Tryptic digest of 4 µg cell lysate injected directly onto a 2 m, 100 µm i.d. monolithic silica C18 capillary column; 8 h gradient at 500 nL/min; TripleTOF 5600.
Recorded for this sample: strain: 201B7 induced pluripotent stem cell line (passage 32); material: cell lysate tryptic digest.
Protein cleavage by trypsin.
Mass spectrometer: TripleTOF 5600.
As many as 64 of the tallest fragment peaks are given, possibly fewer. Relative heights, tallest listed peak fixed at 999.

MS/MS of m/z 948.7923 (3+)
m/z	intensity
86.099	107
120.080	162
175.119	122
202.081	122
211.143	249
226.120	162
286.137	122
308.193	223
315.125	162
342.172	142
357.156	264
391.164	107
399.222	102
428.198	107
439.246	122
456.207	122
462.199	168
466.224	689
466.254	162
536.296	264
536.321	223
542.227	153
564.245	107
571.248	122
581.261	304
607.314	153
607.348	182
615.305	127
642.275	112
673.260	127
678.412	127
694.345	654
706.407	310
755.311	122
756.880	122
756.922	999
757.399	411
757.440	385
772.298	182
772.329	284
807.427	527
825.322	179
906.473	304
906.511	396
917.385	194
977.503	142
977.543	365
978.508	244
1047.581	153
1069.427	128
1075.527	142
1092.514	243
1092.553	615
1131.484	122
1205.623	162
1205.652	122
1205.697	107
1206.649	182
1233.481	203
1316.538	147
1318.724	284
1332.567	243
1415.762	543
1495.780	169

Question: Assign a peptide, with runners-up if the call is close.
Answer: SNDPQMVAENFVPPLLDAVLIDYQR (near certain, 99%)

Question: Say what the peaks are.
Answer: 86.099 immonium L/I, 120.080 immonium F, 175.119 y1, 202.081 b2, 211.143 int. PL, 226.120 int. PQ, 286.137 int. DAV, 308.193 int. PPL, 357.156 int. PQM, 399.222 int. LDAV, 462.199 int. AENF, 542.227 b5, 564.245 y4-NH3, 581.261 y4, 673.260 b6, 694.345 y5, 755.311 b7-NH3, 756.922 y13^2, 772.329 b7, 807.427 y6, 906.511 y7, 977.543 y8, 1069.427 b10-NH3, 1075.527 y9-NH3, 1092.553 y9, 1205.652 y10, 1318.724 y11, 1332.567 b12, 1415.762 y12

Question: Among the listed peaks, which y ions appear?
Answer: y1, y4, y5, y6, y7, y8, y9, y10, y11, y12 and y13.